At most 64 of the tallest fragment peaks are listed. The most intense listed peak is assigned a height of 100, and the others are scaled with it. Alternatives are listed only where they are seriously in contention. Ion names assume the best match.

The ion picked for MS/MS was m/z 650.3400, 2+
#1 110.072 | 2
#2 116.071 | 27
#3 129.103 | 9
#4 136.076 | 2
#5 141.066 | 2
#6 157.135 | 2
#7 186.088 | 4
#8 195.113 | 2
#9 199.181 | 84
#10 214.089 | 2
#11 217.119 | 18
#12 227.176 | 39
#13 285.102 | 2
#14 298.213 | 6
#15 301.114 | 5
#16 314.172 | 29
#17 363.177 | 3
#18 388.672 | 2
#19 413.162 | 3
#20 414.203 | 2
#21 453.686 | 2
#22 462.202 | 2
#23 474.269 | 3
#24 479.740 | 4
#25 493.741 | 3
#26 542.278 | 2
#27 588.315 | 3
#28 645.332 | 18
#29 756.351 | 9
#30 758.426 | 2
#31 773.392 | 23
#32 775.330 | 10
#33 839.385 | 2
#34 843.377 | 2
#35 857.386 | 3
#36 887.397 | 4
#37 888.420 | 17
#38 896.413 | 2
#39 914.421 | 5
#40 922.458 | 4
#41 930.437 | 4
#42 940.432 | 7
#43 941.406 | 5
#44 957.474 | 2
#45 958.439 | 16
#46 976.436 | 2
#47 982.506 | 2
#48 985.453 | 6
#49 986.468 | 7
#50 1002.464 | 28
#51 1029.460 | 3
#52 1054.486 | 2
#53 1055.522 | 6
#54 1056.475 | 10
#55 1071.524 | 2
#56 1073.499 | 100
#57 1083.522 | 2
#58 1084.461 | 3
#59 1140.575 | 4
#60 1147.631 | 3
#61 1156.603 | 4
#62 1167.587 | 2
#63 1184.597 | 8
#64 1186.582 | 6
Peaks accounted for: 116.071 = y1, 186.088 = AN internal, 199.181 = a2, 217.119 = y2, 227.176 = b2, 298.213 = b3, 301.114 = AND internal, 474.269 = y4, 542.278 = b10++, 588.315 = y5, 645.332 = y6, 773.392 = y7, 888.420 = y8, 982.506 = b9, 1002.464 = y9, 1056.475 = y10-NH3, 1073.499 = y10, 1156.603 = a11, 1167.587 = b11-NH3, 1184.597 = b11, 1186.582 = y11
Peptide candidates:
1) IIANDQGNRTTP | 0.60
2) ILANDQGNRTTP | 0.35
These differ only by I and L, which have the same mass.
Neutral mass: 1298.665 Da

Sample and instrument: Sample origin: Homo sapiens. The study maps the MHC class I immunopeptidome of human melanoma to identify tumor antigens for immunotherapy. HLA class I-bound peptides were immunopurified and sequenced by LC-MS/MS, and the peptides were identified against sample-specific databases built from RNA-sequencing. The deposited runs come from several melanoma samples (cell lines or tumor tissues), each injected once or twice, with no treatment groups. Recorded for this sample: extract: MHC class I immunoprecipitated peptides. Keep in mind that nobody digested this sample with a protease before measuring it. Source instrument: orbitrap.